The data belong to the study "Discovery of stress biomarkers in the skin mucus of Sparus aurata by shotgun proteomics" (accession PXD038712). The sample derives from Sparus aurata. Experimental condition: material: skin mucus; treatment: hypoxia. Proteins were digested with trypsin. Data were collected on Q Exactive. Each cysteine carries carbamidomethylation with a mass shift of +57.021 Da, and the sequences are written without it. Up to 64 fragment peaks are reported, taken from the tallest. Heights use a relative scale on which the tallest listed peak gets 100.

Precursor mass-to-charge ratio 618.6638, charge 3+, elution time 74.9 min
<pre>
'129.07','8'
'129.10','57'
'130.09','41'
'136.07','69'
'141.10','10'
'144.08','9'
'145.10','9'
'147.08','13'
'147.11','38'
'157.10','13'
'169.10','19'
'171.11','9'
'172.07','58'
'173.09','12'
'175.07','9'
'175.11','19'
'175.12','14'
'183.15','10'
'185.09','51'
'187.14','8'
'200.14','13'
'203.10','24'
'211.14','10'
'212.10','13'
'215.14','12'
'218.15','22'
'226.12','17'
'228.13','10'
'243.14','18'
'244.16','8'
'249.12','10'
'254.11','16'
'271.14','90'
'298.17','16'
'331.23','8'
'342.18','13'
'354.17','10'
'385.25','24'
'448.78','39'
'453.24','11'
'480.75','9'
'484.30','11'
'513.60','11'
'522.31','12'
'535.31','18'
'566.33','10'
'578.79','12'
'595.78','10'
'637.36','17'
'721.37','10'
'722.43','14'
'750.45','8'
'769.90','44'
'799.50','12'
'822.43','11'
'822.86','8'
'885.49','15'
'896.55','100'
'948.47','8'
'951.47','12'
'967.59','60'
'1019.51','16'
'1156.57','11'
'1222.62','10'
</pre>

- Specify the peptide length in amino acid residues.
  17 residues in total.

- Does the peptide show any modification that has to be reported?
  None.

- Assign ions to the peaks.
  {"y1 +K": 147.11, "y2 +A": 218.15, "y3 +I": 331.23, "y8": 948.47, "y9 +A": 1019.51, "y10 +H": 1156.57, "y10 2+": 578.79, "y13 2+ +ALT": 721.37, "y14 2+ +P": 769.90, "y14 3+": 513.60, "b2 +TT": 203.10, "y1-H2O": 129.10, "y1-NH3": 130.09, "y2-H2O": 200.14, "b2-H2O": 185.09, "b3-H2O": 298.17, "a2": 175.11}

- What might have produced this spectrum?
  TTLPALTHAQMEQTIAK
Reliability: very strong